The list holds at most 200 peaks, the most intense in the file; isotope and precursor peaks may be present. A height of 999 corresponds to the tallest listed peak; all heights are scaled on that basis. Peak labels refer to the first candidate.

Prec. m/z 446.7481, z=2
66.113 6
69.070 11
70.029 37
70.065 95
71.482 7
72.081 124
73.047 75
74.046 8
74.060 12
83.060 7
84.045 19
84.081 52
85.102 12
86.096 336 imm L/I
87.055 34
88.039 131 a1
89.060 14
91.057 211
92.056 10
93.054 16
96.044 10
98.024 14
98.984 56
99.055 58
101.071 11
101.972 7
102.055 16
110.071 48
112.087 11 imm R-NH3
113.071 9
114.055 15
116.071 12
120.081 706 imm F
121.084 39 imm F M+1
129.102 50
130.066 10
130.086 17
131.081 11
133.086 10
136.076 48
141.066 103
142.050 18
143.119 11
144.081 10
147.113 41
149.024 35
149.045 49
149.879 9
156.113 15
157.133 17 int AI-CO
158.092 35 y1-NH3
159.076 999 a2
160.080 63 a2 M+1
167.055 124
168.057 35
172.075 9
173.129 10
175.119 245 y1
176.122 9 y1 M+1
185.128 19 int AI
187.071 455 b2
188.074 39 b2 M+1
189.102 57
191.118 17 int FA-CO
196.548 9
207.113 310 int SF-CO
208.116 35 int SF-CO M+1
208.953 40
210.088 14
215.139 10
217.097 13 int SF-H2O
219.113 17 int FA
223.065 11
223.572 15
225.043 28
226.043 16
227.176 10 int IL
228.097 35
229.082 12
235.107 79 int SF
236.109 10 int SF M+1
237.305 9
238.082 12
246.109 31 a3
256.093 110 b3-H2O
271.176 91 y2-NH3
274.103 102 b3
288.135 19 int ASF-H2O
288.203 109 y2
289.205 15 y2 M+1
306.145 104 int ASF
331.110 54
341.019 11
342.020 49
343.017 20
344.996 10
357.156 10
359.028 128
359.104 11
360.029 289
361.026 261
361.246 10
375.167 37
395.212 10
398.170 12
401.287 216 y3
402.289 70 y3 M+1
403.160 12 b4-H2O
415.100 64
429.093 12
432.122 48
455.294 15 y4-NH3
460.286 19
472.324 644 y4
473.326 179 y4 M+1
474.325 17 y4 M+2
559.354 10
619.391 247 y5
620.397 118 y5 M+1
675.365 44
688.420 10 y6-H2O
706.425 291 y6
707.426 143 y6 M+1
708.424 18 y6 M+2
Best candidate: DASFAILR - 99%
Modifications: none | Calculated mass: 891.4814 Da | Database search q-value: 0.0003 | Protein match: Carbamoyl phosphate synthase large chain (carB, O25577) | Position in protein: 264-271 | Protein's organism: Helicobacter pylori

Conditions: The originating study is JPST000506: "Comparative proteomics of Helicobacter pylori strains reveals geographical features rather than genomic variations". Sample details: organism: Helicobacter pylori. Proteins were cut into peptides with trypsin.